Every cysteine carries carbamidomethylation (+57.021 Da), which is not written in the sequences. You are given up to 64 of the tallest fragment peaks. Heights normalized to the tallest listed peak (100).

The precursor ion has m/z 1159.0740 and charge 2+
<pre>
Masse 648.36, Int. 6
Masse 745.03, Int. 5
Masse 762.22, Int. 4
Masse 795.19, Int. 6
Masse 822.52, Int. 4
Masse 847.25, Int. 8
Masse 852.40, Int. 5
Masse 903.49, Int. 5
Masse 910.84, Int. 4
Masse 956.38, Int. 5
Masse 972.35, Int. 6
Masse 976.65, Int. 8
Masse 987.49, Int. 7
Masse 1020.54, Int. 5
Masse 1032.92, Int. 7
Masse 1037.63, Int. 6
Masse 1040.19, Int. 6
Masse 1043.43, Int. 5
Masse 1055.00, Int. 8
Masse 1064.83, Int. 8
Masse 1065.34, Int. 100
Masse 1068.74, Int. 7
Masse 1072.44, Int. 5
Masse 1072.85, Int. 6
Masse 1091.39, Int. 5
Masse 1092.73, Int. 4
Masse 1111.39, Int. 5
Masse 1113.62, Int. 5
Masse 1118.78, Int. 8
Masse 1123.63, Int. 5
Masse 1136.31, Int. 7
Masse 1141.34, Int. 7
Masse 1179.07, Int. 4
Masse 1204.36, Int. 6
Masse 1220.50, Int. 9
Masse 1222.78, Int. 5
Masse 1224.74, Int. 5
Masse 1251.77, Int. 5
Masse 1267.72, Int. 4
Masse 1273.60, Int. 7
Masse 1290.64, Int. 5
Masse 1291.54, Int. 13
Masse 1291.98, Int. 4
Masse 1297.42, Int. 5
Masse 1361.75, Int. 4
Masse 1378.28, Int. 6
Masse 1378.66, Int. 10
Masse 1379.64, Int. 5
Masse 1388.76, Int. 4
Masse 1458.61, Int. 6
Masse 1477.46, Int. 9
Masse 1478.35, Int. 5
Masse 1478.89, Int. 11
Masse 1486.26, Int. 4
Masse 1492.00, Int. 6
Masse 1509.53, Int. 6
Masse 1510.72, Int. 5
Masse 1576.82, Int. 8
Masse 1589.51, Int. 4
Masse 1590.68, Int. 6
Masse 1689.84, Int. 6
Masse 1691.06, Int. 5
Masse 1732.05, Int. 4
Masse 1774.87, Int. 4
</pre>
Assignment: STPPSGTLVVSAEDTLNSGEISR - 99%
Modified residues: none
Chemical formula: C96H161N27O39
Monoisotopic mass: 2316.1445 Da
Precursor mass error: -4.8 ppm
Intensity explained: 42%
Backbone bonds with an ion: 11 of 22
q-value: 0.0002
Measured neutral mass: 2316.133 Da
Order not fixed by the main ion series: S1-T2, P3-T7, T15-L16, S18-R23
Matched peaks: 648.36 y(6); 762.22 y(7) +N; 976.65 y(9) +TL; 1091.39 y(10) +D; 1220.50 y(11) +E; 1291.54 y(12) +A; 1378.66 y(13) +S; 1477.46 y(14) +V; 1576.82 y(15) +V; 1689.84 y(16) +L; 1065.34 y(21)++; 1273.60 y(12)-H2O; 822.52 b(9)-H2O; 1379.64 y(13) isotope; 1478.35 y(14) isotope

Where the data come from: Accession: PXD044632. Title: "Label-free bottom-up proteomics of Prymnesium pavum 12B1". Sample source (organism): Prymnesium parvum. Experimental condition: strain: 12B1; material: lyophilized cell pellet; extract: tryptic peptides (urea/SDS lysate). The protein sample was treated with trypsin for digestion. Spectra were recorded on Orbitrap Fusion using CID fragmentation. Fragment masses are of low resolution, good to about 0.5 m/z.